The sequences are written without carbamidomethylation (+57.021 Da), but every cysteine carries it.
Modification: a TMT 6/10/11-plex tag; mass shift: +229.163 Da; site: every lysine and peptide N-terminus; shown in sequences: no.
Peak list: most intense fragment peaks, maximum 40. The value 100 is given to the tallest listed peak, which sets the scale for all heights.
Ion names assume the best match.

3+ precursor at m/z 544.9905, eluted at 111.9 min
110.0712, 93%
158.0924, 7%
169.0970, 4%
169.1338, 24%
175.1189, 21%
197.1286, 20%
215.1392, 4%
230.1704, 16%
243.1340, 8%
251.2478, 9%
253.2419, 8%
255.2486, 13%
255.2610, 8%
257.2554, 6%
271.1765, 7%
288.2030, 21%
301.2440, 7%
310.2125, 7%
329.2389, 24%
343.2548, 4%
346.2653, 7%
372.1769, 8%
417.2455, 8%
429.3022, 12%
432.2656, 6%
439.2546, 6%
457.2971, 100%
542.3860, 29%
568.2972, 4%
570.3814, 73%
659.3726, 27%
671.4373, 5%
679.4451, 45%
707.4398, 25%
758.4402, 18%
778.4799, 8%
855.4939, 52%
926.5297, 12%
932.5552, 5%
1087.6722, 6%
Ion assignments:
ion	m/z
y1 +R	175.1189
y2 +L	288.2030
y3 +E	417.2455
y5 +LE	659.3726
y6 +V	758.4402
y7 +P	855.4939
y8 +A	926.5297
b1 +V	329.2389
b2 +Q	457.2971
b3 +L	570.3814
b4 +H	707.4398
b5 +A	778.4799
b8 +PVL	1087.6722
y1-NH3	158.0924
y2-NH3	271.1765
a1	301.2440
a2	429.3022
a3	542.3860
a4	679.4451
AP internal	169.0970
PV-CO internal	169.1338
PV internal	197.1286
LE-CO internal	215.1392
LE internal	243.1340
PVL internal	310.2125
LEE internal	372.1769
PVLE internal	439.2546
PVLEE internal	568.2972
immonium H	110.0712
whole tag	230.1704
Candidate sequences:
* VQLHAPVLEELR	high, 90%
Calculated monoisotopic mass: 1631.9562 Da
Intensity explained: 91%
Bond coverage: 11 of 11
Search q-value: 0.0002
Measured neutral mass: 1631.950 Da
Order not shown by the fragments: none

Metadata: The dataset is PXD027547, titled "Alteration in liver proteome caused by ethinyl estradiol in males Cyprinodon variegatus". The sample derives from Cyprinodon variegatus. Conditions of this sample: run type: fraction series; material: liver; sex: male; TMT mix: 5 ethinyl estradiol 100 ng/L pools and 5 solvent control (DMSO) pools; time: 7 days exposure. Proteins were cut into peptides with trypsin. Spectrometer: LTQ Orbitrap Elite.